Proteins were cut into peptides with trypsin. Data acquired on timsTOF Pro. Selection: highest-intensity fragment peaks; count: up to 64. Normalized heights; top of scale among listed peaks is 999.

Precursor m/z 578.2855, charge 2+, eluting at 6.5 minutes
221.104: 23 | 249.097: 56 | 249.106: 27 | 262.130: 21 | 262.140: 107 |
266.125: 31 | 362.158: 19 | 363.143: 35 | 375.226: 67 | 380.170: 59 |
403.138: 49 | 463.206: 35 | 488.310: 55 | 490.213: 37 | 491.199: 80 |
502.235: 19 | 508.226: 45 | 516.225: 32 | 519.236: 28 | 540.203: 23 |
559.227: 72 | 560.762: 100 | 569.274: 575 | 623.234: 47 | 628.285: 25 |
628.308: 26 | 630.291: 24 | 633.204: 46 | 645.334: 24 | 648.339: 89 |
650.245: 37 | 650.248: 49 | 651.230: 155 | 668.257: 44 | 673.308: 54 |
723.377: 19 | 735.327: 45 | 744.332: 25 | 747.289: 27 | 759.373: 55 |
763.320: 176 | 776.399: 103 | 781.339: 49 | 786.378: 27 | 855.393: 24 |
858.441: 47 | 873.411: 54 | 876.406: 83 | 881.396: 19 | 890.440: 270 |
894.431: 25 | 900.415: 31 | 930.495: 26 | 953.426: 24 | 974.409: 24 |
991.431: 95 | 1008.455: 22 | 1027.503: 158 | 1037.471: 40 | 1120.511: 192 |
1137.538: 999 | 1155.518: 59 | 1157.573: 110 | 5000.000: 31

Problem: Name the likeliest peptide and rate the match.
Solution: QHNQC[Carbamidomethyl]LLDK
Certainty: 0.99

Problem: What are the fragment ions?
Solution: 249.097 [b2-NH3+]; 262.140 [y2+]; 266.125 [b2+]; 362.158 [b3-H2O+]; 363.143 [b3-NH3+]; 375.226 [y3+]; 380.170 [b3+]; 403.138 [int NQC[Carbamidomethyl]]; 488.310 [y4+]; 490.213 [b4-H2O+]; 491.199 [b4-NH3+]; 502.235 [int C[Carbamidomethyl]LLD]; 508.226 [b4+]; 516.225 [int NQC[Carbamidomethyl]L]; 569.274 [precursor-H2O++]; 648.339 [y5+]; 650.245 [b5-H2O+]; 651.230 [b5-NH3+]; 668.257 [b5+]; 759.373 [y6-NH3+]; 776.399 [y6+]; 781.339 [b6+]; 873.411 [y7-NH3+]; 876.406 [b7-H2O+]; 890.440 [y7+]; 894.431 [b7+]; 1027.503 [y8+]

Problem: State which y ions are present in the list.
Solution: y2, y3, y4, y5, y6, y7 and y8.

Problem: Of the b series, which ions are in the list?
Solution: b2, b3, b4, b5, b6 and b7.

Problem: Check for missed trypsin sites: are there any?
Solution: Zero missed sites.